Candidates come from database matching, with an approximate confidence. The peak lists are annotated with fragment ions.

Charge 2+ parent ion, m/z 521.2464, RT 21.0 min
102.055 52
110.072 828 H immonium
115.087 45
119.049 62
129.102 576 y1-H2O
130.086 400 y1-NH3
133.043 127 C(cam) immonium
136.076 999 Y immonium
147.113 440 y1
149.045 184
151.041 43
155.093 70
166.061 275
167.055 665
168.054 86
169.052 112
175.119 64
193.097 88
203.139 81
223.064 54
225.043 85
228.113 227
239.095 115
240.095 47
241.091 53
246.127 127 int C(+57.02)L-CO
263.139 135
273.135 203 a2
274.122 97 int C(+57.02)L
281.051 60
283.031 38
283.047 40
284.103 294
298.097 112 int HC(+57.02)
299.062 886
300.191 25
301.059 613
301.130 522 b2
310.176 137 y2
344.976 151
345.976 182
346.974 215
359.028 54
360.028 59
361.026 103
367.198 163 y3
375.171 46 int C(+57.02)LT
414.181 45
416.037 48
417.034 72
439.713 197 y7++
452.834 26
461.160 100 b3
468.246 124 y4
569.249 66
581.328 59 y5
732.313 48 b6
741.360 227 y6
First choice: YHC(+57.02)LTGYK
How sure: confident, 99%
Mods: carbamidomethylation on C3; Chemical formula: C47H68N12O13S; Theoretical neutral mass: 1040.4750 Da; Intensity explained: 50%; Bond coverage: 7 of 7; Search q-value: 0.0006; Observed mass: 1040.478 Da; Order not shown by the fragments: none

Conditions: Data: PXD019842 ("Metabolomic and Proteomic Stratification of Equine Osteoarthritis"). Species of origin: Equus caballus. The sample: material: synovial fluid; extract: ProteoMiner depleted. For digestion, trypsin was used. Measurements were performed with Q Exactive as the instrument.